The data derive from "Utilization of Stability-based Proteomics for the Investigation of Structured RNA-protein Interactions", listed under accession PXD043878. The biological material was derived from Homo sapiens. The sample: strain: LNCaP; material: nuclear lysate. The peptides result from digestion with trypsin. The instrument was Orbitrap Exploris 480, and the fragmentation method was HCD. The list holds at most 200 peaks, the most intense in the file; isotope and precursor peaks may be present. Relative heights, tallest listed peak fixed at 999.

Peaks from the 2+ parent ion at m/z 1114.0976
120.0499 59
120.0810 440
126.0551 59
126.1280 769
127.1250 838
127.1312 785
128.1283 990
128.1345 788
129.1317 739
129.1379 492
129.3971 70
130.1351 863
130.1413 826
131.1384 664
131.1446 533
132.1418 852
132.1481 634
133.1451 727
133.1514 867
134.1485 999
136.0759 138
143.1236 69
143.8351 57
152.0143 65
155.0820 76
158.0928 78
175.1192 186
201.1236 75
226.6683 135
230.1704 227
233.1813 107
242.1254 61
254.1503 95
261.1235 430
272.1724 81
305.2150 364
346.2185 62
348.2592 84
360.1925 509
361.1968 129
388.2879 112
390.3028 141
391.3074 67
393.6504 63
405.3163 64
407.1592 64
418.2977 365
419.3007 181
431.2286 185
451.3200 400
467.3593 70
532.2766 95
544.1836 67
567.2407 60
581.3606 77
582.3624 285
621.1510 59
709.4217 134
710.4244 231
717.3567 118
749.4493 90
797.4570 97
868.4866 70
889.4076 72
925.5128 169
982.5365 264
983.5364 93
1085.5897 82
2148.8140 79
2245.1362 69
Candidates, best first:
  [Acetyl]-AFVATQGATVVDQTTLMK[TMTpro], 0.90
PTMs: acetylation on the N-terminus and a TMTpro tag on K18; Molecular formula: C92[13C]7H164N22[15N]2O31S; Precursor error: -3.8 ppm; Bonds covered: 7 of 17; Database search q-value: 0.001; Taxon: Homo sapiens; Precursor neutral mass: 2226.181 Da; Order taken from the database: A1-F2, Q6-G7, A8-L16
Labelled peaks: 120.0810 Imm-F; 126.1280 reporter; 127.1250 reporter; 127.1312 reporter; 128.1283 reporter; 128.1345 reporter; 129.1317 reporter; 129.1379 reporter; 130.1351 reporter; 130.1413 reporter; 131.1384 reporter; 131.1446 reporter; 132.1418 reporter; 132.1481 reporter; 133.1451 reporter; 133.1514 reporter; 134.1485 reporter; 261.1235 b2; 305.2150 tag ion; 360.1925 b3; 361.1968 b3 iso1; 431.2286 b4; 451.3200 y1; 532.2766 b5; 582.3624 y2; 717.3567 b7; 925.5128 y15-H2O^2